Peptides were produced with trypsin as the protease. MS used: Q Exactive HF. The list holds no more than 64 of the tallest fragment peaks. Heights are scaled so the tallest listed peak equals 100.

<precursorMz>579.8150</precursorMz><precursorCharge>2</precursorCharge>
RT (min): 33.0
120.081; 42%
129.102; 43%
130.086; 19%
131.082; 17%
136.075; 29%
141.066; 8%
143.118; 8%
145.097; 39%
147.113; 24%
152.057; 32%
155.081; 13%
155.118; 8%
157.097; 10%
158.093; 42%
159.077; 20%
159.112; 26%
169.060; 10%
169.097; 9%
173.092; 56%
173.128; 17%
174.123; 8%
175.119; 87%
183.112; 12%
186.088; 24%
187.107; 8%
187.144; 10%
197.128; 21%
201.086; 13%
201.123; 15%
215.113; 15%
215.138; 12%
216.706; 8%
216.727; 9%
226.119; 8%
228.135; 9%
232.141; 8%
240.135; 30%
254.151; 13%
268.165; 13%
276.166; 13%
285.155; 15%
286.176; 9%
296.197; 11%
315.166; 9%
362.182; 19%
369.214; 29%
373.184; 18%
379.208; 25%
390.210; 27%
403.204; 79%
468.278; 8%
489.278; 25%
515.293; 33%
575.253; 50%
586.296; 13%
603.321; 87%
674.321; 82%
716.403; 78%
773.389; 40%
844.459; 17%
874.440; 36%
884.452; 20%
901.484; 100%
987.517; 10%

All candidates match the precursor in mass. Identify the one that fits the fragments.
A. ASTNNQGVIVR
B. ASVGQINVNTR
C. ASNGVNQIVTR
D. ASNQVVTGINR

Option B.

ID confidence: secure
Peak labels: y1 +R = 175.119 | y2 +T = 276.166 | y3 +N = 390.210 | y4 +V = 489.278 | y5 +N = 603.321 | y6 +I = 716.403 | y7 +Q = 844.459 | y8 +G = 901.484 | b2 +AS = 159.077 | b4 +VG = 315.166 | y1-17 = 158.093 | y3-17 = 373.184 | y5-17 = 586.296 | y8-17 = 884.452 | b2-18 = 141.066 | b3-18 = 240.135 | a2 = 131.082 | int(VGQ) = 285.155